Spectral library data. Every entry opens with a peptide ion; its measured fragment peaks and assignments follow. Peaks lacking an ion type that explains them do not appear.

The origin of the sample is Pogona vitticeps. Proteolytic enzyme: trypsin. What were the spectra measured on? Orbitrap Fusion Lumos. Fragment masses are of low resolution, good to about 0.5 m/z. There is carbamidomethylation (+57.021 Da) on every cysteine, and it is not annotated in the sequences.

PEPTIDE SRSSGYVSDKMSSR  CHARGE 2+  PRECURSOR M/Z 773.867
175.08,0.062 y1
227.20,0.074 b2-NH3
608.38,0.584 y5
652.65,0.096 y12++
730.47,0.137 y13++
737.10,0.127 b7
765.13,1.000 prec-H2O++
810.14,0.121 y7
824.51,0.055 b8
909.42,0.109 y8
939.41,0.719 b9
1072.49,0.054 y9
1129.53,0.056 y10
1216.50,0.094 y11
1303.70,0.226 y12
1372.72,0.071 b13
Reliability: very strong

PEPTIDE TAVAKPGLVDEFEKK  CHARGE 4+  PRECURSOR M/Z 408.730
155.15,0.111 b2-H2O
173.21,0.267 b2
275.34,0.204 y2
343.30,0.062 b4
386.25,0.091 y3-H2O
404.32,0.112 y3
454.44,0.089 y12+++ or b5-NH3
487.47,0.139 y13+++
551.37,0.195 y4
581.53,1.000 y10++
645.52,0.252 y11++
662.41,0.095 y5-H2O
680.55,0.375 y5
681.40,0.188 y5 isotope
777.41,0.074 y6-H2O
795.44,0.550 y6
894.51,0.224 y7
1007.53,0.064 y8
1064.53,0.216 y9
1161.60,0.583 y10
Reliability: very strong

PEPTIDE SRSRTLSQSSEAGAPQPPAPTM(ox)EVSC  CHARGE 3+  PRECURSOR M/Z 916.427
179.17,0.079 y1
266.08,0.164 y2
674.57,0.090 b13++
710.13,0.279 b14++
822.66,1.000 b16++
839.49,0.126 y7
870.92,0.065 b17++
892.35,0.055 y8-H2O
955.22,0.740 b19++
1007.46,0.075 y9
1054.26,0.133 b21++
1104.50,0.370 y10
1127.78,0.094 b22++
1192.23,0.527 b23++
1241.88,0.329 b24++
Reliability: very strong